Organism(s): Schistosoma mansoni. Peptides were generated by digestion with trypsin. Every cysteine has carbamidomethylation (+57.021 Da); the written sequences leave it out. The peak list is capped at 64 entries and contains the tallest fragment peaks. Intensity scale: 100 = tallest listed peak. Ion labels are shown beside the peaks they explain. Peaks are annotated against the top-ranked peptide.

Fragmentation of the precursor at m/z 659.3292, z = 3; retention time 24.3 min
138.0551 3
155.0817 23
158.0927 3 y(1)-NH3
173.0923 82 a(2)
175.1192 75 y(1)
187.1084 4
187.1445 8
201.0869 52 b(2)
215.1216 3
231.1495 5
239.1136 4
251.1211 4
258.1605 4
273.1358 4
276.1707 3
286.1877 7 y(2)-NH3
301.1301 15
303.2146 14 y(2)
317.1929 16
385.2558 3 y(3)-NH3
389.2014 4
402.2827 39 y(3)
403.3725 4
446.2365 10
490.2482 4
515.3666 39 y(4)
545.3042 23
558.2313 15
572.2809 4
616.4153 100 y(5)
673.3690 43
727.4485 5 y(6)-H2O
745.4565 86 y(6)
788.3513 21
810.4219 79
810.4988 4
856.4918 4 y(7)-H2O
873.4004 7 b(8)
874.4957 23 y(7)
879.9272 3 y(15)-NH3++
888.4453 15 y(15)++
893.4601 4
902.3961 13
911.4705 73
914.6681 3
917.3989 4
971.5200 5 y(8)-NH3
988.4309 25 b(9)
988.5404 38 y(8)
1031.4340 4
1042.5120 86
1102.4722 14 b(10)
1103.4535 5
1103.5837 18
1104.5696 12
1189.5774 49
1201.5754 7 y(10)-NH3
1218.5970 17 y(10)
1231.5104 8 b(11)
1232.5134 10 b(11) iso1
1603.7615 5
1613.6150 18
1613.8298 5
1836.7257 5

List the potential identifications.
AETSNRVDDNEETIVKR (high)
Likely co-fragmented peptide: KFMTHQVEAAR [z=2] - 276.17 (b(2)), 317.19 (y(3)), 446.24 (y(4)), 545.30 (y(5)), 810.42 (y(7)), 911.47 (y(8)), 1042.51 (y(9)), 1189.58 (y(10))